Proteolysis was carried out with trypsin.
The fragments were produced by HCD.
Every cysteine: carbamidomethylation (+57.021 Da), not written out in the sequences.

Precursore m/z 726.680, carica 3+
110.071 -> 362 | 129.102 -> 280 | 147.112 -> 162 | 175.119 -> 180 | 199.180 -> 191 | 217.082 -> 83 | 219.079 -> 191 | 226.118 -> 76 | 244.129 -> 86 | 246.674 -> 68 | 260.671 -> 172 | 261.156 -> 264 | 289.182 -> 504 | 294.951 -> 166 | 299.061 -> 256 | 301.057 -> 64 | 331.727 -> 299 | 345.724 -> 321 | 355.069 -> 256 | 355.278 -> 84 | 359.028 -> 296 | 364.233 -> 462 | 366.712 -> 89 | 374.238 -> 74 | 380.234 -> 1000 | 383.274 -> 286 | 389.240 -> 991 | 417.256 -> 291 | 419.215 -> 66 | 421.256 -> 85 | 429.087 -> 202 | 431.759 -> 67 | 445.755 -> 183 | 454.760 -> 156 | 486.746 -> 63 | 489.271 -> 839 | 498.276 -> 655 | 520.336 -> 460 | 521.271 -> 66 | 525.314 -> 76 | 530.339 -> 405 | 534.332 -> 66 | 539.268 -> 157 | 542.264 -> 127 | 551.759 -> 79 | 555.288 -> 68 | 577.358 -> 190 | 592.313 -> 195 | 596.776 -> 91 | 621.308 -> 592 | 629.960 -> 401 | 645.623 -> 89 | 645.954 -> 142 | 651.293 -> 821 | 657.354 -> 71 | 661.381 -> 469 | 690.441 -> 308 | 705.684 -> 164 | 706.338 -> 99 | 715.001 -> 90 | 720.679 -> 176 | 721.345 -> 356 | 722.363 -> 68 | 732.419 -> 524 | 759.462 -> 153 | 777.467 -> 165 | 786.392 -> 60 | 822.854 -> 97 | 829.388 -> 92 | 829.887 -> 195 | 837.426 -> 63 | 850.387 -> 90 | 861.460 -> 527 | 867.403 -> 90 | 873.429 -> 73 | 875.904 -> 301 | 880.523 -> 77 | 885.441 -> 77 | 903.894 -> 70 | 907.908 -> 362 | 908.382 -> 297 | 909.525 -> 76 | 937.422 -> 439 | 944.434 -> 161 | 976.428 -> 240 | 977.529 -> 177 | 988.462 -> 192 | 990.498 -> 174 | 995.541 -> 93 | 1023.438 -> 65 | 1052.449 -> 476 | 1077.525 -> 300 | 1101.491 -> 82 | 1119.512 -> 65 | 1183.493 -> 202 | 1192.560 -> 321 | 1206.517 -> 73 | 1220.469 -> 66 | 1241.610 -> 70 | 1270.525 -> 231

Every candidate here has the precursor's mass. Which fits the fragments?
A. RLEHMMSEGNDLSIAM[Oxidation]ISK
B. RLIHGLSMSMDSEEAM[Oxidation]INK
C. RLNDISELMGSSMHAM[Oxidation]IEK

B, which is RLIHGLSMSMDSEEAM[Oxidation]INK. Counting the matched b and y ions gives 1 for A, 26 for B and 2 for C.

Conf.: 0.90
Peak identities:
m/z 380.234: b7-H2O 2+
m/z 389.240: b7 2+
m/z 489.271: b9-H2O 2+
m/z 498.276: b9 2+
m/z 621.308: b11 2+
m/z 289.182: b5 2+
m/z 1052.449: y9
m/z 364.233: internal LIH
m/z 520.336: b4
m/z 937.422: y8
m/z 110.071: imm H
m/z 721.345: y6
m/z 345.724: b6 2+
m/z 690.441: b6
m/z 383.274: b3
m/z 129.102: y1-H2O
m/z 261.156: y2
m/z 1270.525: y11
m/z 1183.493: y10
m/z 592.313: y5
m/z 988.462: y9-CH4SO
m/z 219.079: internal SM
m/z 577.358: b5
m/z 445.755: b8-H2O 2+
m/z 977.529: b9-H2O
m/z 720.679: precursor-H2O 3+
m/z 260.671: b4 2+
m/z 777.467: b7
m/z 147.112: y1
m/z 454.760: b8 2+
m/z 759.462: b7-H2O
m/z 995.541: b9
m/z 829.388: b15 2+
m/z 850.387: y7
m/z 244.129: y2-NH3
m/z 421.256: internal LIHG
m/z 355.278: a3
m/z 217.082: internal SE
m/z 374.238: y3
m/z 873.429: y8-CH4SO
m/z 657.354: y6-CH4SO
m/z 1241.610: b11
m/z 555.288: b10-NH3 2+
m/z 521.271: y4
m/z 786.392: y7-CH4SO